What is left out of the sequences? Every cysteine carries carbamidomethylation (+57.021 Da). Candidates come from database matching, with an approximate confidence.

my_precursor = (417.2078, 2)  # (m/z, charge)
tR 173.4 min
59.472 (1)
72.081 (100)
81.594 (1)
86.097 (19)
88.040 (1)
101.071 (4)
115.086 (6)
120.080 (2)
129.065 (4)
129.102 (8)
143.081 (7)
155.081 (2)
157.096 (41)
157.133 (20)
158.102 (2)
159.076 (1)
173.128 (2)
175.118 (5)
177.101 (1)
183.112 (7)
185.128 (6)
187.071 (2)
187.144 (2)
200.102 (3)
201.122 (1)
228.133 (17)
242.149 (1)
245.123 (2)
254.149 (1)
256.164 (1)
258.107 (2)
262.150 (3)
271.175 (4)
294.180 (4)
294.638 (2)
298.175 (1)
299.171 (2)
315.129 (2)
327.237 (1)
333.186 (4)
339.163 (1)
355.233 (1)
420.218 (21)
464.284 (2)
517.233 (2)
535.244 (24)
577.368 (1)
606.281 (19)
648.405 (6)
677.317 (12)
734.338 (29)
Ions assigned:
- 72.081: immonium V
- 88.040: immonium D
- 101.071: internal GA-CO
- 115.086: internal AA-CO
- 129.065: internal GA
- 129.102: a2
- 143.081: internal AA
- 157.096: b2
- 158.102: b2 M+1
- 159.076: internal SA
- 175.118: y1
- 187.071: internal AD
- 200.102: internal GAA
- 228.133: b3
- 245.123: y2-NH3
- 258.107: internal AAD
- 262.150: y2
- 271.175: a4
- 294.638: y6-H2O^2
- 299.171: b4
- 315.129: internal GAAD
- 333.186: y3
- 339.163: y7^2
- 420.218: y4
- 517.233: y5-H2O
- 535.244: y5
- 606.281: y6
- 677.317: y7
- 734.338: y8
First choice: VGAADSASR
ID confidence: very strong
PTMs: none | Molecular formula: C32H56N12O14 | Precursor mass error: -3.4 ppm | Intensity explained: 80% | Stretches of unproven order: none

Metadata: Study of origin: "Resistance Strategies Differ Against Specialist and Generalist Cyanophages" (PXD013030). Sample conditions: organism: Synechococcus; treatment: cyanophage infection. Peptides were produced with trypsin as the protease. Measured on Q Exactive (HCD).